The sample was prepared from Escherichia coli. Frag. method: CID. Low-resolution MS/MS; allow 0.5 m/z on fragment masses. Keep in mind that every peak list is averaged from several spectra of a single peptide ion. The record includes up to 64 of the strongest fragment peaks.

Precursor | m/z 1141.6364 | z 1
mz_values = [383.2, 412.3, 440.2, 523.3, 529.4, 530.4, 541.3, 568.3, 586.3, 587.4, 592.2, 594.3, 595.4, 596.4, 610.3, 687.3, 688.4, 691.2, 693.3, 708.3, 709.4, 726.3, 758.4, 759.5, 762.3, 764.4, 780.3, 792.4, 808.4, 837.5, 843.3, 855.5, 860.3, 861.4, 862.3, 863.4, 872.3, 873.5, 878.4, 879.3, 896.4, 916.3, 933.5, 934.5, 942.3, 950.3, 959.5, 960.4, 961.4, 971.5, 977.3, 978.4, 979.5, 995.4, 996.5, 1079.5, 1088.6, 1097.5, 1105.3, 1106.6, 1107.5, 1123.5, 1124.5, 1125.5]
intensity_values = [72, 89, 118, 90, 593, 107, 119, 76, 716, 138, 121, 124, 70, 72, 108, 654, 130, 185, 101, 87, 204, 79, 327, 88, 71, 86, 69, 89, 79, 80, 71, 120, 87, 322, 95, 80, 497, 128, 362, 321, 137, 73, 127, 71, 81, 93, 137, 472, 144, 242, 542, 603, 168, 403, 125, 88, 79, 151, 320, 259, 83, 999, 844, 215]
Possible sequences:
1. GLVNATGPWVK | 99%
Formula: C53H84N14O14 | Monoisotopic mass: 1140.6291 Da | Matched intensity: 45% | Protein: Aerobic glycerol-3-phosphate dehydrogenase (glpD, P13035) | Location: 201-211
Assigned peaks: y4 529.4 | y4+i 530.4 | y5 586.3 | y5+i 587.4 | y6 687.3 | y6+i 688.4 | y7 758.4 | y7+i 759.5 | y8 872.3 | b9-H2O 878.4 | b9 896.4 | y9 971.5 | b10-H2O 977.3 | b10 995.4 | b10+i 996.5 | precursor-H2O 1123.5